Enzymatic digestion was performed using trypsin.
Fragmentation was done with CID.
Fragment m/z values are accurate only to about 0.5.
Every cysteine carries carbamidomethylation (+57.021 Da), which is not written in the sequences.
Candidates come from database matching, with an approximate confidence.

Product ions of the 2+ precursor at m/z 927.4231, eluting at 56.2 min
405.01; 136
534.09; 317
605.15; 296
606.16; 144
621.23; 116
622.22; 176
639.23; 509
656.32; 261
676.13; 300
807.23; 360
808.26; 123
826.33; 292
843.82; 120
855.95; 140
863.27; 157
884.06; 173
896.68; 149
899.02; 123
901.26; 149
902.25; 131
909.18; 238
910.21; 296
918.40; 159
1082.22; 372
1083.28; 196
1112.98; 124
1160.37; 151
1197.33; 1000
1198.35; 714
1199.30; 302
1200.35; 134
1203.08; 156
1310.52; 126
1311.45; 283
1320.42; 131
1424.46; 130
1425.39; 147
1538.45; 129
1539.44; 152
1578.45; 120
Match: SNLNNIDFQMAAEEEK as its M+1 isotope 90%
Chemical formula: C77H121N21O30S; Share of listed intensity explained: 63%; Neutral mass: 1852.832 Da (M+1 peak)
Annotation:
| m/z | ion |
|---|---|
| 405.01 | y3+ |
| 534.09 | y4+ |
| 605.15 | y5+ |
| 606.16 | y5+ isotope |
| 639.23 | b6-NH3+ |
| 656.32 | b6+ |
| 676.13 | y6+ |
| 807.23 | y7+ |
| 808.26 | y7+ isotope |
| 826.33 | y14++ |
| 901.26 | b8-NH3+ |
| 1082.22 | y9+ |
| 1083.28 | y9+ isotope |
| 1160.37 | b10-NH3+ |
| 1197.33 | y10+ |
| 1198.35 | y10+ isotope |
| 1310.52 | y11+ |
| 1424.46 | y12+ |
| 1538.45 | y13+ |
| 1539.44 | y13+ isotope |